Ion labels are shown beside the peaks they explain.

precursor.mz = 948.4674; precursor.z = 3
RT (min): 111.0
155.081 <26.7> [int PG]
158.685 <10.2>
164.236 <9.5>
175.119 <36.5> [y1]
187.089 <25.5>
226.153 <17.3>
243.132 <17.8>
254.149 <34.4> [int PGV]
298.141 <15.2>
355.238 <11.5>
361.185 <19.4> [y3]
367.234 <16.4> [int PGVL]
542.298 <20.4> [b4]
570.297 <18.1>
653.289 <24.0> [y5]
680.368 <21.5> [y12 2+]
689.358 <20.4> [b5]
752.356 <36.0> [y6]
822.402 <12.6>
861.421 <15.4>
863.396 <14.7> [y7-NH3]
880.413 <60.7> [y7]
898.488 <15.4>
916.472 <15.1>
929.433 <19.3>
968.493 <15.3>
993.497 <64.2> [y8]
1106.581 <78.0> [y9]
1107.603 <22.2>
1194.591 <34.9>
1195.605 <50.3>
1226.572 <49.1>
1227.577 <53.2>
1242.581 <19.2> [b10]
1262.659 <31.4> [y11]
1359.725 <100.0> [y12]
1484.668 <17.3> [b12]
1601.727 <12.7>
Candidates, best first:
* (carb)-KEQIFSTYSDNQPGVLIQVYEGER (0.85)
* something unlisted (0.15)
Modified residues: carbamylation on the N-terminus
Elemental formula: C125H191N33O43
Calculated monoisotopic mass: 2842.3774 Da
Precursor mass error: +1.1 ppm
Backbone bonds with an ion: 12 of 23
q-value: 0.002
Observed mass: 2842.380 Da
Residues the ladder does not order: K1-I4, S6-D10, N11-Q12, G14-V15, Y20-E21, G22-E23

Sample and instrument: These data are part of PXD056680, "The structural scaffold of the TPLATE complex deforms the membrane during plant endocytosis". The sample under study is from Arabidopsis thaliana. Digest: trypsin.